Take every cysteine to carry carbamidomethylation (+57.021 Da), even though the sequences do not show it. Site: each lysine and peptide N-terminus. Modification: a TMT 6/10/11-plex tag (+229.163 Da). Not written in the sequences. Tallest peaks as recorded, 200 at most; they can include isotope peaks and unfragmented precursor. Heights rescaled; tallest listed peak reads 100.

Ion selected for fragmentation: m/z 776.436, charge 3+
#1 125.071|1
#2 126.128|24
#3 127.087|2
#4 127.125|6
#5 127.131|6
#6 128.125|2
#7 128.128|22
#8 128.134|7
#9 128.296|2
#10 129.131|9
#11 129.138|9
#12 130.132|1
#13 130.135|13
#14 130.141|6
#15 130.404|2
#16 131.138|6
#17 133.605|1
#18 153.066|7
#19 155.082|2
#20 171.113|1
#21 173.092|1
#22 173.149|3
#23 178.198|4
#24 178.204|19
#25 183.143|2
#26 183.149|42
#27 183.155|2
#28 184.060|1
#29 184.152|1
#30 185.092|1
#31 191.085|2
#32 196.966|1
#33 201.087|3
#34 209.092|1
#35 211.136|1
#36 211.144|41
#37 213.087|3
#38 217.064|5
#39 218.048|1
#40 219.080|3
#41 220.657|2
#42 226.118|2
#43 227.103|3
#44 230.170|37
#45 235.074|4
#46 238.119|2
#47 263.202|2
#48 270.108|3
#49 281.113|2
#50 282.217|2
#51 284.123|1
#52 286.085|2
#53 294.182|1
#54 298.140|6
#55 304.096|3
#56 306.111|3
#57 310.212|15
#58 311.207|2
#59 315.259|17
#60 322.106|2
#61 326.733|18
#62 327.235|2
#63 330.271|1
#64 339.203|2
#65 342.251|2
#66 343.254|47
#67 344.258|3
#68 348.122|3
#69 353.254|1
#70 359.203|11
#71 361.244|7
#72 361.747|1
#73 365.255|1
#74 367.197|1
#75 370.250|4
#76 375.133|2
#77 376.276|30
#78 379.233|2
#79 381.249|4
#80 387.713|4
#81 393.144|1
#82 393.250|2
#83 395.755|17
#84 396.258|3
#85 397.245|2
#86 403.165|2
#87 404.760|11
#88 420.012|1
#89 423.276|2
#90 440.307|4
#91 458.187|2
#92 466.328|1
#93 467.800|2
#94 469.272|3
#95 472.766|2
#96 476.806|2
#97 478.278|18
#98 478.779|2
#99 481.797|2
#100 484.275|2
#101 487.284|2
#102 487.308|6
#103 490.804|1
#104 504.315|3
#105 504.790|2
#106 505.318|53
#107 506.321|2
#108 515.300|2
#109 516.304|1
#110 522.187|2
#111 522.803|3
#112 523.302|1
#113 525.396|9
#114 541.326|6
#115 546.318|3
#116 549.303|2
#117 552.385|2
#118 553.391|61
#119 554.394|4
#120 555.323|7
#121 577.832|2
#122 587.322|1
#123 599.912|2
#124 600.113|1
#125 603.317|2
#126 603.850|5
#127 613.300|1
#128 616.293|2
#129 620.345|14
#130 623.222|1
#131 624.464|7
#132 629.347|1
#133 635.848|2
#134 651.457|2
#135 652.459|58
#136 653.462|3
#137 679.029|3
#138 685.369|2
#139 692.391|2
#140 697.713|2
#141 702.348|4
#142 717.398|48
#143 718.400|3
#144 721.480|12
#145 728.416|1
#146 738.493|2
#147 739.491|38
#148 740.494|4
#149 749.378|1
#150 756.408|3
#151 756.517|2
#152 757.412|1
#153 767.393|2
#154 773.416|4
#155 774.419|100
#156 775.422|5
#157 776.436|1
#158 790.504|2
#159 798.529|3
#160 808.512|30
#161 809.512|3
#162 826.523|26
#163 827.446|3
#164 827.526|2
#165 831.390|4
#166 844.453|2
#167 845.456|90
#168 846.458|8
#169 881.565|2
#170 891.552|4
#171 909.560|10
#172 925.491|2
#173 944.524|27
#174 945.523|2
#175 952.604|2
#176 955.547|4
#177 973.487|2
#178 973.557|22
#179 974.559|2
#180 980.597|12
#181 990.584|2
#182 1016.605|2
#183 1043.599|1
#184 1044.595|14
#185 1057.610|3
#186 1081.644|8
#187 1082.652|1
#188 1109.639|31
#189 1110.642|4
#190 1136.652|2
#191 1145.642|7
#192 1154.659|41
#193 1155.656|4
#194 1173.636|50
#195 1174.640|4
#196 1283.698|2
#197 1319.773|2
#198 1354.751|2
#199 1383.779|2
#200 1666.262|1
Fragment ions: reporter ion 126.13, internal GP-CO 127.09, reporter ion 127.13, reporter ion 127.13, reporter ion 128.13, reporter ion 128.13, reporter ion 128.13, reporter ion 129.13, reporter ion 129.14, reporter ion 130.13, reporter ion 130.14, reporter ion 130.14, reporter ion 131.14, internal GP 155.08, internal VA 171.11, internal AE-CO 173.09, internal PI-CO 183.15, internal PI-CO M+1 184.15, internal PD-CO 185.09, internal M(ox)A-CO 191.09, internal AE 201.09, internal EP-H2O 209.09, internal PI 211.14, internal PD 213.09, internal SM(ox)-H2O 217.06, internal M(ox)A 219.08, internal AGP 226.12, internal EP 227.10, intact tag 230.17, internal SM(ox) 235.07, internal GPD 270.11, internal AEP 298.14, internal SSM(ox)-H2O 304.10, internal SM(ox)A 306.11, internal PIV 310.21, a1 315.26, internal SSM(ox) 322.11, b1 343.25, b1 M+1 344.26, internal M(ox)AE 348.12, y4++ 359.20, y1 376.28, internal PLVA 381.25, y5++ 387.71, internal SSM(ox)A 393.14, internal PIVS 397.25, b2 440.31, y7++ 472.77, internal PIVSS 484.28, y2-H2O 487.31, y2 505.32, y2 M+1 506.32, a3 525.40, b3 553.39, b3 M+1 554.39, y9++ 577.83, y3-NH3 603.32, y3 620.35, a4 624.46, b4 652.46, b4 M+1 653.46, y4 717.40, y4 M+1 718.40, b5-H2O 721.48, b5 739.49, b5 M+1 740.49, y5-H2O 756.41, y5-H2O M+1 757.41, y5 774.42, y5 M+1 775.42, precursor+++ 776.44, a6 798.53, b6-H2O 808.51, b6-H2O M+1 809.51, b6 826.52, y6-H2O 827.45, b6 M+1 827.53, y6 845.46, y6 M+1 846.46, b7-CH4SO 909.56, y7 944.52, y7 M+1 945.52, b7-H2O 955.55, b7 973.56, b7 M+1 974.56, b8-CH4SO 980.60, a8 1016.61, b8 1044.60, y8 1057.61, b9-CH4SO 1109.64, b9-CH4SO M+1 1110.64, y9-H2O 1136.65, a9 1145.64, y9 1154.66, y9 M+1 1155.66, b9 1173.64, b9 M+1 1174.64, y10 1283.70, b11-CH4SO 1319.77, y11 1354.75, b11 1383.78
Match: IPIVSSM(ox)AEPLVAGPDEK
Confidence: 99%
Other candidates: nothing close
PTMs: oxidation on M7 | Chemical formula: C98[13C]8H177N21[15N]2O32S | Calculated mass: 2326.2860 Da | Bonds covered: 17 of 17 | Species: Mus musculus | Observed mass: 2326.286 Da | Order not fixed by the main ion series: none

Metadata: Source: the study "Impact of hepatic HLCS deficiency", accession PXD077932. Organism(s): Mus musculus. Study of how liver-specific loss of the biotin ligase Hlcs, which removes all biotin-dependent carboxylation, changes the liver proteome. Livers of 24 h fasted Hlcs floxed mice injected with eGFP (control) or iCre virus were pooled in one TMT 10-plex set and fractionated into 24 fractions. Sample conditions: run type: fraction series; material: liver; genotype: Hlcs floxed; time: 24 h fasted; tmt mix: eGFP-injected control and iCre-injected Hlcs liver knockout; fraction: 6. Protease: trypsin. MS instrument: Orbitrap Fusion Lumos | fragmentation: HCD.